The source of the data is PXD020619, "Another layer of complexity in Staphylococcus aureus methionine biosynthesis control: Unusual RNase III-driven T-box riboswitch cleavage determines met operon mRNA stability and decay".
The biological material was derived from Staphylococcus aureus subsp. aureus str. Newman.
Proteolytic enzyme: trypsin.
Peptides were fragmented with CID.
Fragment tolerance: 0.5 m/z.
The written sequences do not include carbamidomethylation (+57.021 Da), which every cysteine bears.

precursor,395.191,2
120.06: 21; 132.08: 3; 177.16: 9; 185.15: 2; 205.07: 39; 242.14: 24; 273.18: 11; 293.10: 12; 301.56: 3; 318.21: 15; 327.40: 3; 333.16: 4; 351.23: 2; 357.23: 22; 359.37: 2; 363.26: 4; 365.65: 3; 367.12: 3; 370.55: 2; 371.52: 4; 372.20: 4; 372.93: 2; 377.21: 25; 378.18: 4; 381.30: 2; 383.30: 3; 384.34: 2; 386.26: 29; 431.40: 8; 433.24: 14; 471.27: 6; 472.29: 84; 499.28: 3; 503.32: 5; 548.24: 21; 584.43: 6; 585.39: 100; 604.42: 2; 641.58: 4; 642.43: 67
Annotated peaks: {"y1+ +R(+10)": 185.15, "y2+ +G": 242.14, "y3+ +D": 357.23, "y4+ +D": 472.29, "y5+ +L": 585.39, "y5++": 293.10, "y6+ +G": 642.43, "b2+ +FG": 205.07, "b3+ +L": 318.21, "b4+ +D": 433.24, "b5+ +D": 548.24, "a2+": 177.16, "precursor-H2O++": 386.26}
Peptide call: FGLDDGR(+10) - 0.99
Modifications: a heavy SILAC label on R7; Calculated mass: 788.3692 Da; Matched intensity: 76%; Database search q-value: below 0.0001; Protein: RNA polymerase sigma factor SigA (sigA, P0A0I8); Protein's organism: Staphylococcus aureus; Measured neutral mass: 788.367 Da